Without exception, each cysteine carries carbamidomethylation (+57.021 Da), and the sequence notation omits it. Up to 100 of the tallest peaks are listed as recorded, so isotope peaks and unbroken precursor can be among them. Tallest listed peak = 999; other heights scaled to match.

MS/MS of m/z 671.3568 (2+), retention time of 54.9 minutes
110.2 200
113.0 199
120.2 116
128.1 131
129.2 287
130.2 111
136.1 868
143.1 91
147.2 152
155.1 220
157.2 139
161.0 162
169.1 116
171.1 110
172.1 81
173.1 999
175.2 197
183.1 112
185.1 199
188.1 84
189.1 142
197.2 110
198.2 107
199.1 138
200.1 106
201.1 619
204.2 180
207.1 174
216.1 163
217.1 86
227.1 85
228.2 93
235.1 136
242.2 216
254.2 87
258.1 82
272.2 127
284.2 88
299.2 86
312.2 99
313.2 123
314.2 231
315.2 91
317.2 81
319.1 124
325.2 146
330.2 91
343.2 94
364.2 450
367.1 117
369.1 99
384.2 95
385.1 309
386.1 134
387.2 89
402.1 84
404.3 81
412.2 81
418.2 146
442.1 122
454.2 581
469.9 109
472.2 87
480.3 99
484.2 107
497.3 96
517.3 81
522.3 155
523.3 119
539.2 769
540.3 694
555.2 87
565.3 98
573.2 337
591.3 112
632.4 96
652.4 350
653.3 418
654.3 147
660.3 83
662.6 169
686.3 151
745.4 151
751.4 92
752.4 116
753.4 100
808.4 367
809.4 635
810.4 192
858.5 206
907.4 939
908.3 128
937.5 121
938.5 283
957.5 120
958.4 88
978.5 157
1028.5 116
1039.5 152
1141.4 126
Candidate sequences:
1) SIYAPGSTFTIGK 99%
Mods: none; Chemical formula: C62H96N14O19; Calculated mass: 1340.6976 Da; Precursor mass error: +1.1 ppm; Cleavages seen: 8 of 12; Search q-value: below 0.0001
Peak labels:
147.2,y1
204.2,y2
317.2,y3
418.2,y4
565.3,y5
907.4,y9
454.2,y9++
978.5,y10
1141.4,y11
201.1,b2
364.2,b3
299.2,y3-H2O
183.1,b2-H2O
173.1,a2
662.6,prec-H2O++
120.2,imm(F)
136.1,imm(Y)
908.3,y9 13C

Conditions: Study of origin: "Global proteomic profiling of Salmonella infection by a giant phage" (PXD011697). organism=Salmonella phage SPN3US. The proteins had been digested by trypsin. Instrument of acquisition: Orbitrap Fusion Lumos. MS2 resolution: low (0.5 m/z tolerance).